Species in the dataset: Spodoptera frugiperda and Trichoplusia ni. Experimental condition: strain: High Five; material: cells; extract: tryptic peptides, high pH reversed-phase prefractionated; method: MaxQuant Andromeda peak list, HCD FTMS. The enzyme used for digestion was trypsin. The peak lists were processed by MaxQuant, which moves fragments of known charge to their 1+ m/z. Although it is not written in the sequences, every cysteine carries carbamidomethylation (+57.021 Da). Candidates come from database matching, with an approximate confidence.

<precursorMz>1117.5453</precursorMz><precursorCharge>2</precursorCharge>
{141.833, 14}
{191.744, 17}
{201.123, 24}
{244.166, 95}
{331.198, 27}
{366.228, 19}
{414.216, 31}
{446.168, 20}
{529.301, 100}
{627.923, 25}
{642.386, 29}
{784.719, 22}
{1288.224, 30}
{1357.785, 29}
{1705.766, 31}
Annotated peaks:
b2	201.123
y2	244.166
y3	331.198
y5	529.301
y6	642.386
b16	1705.766
Suggested sequence: SIADTDSSSLSHYVELPTSPK, probability 90%
Modifications: none | Formula: C96H152N24O37 | Explained intensity: 60% | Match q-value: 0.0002 | Order not shown by the fragments: S1-I2, A3-E15, P17-T18, P20-K21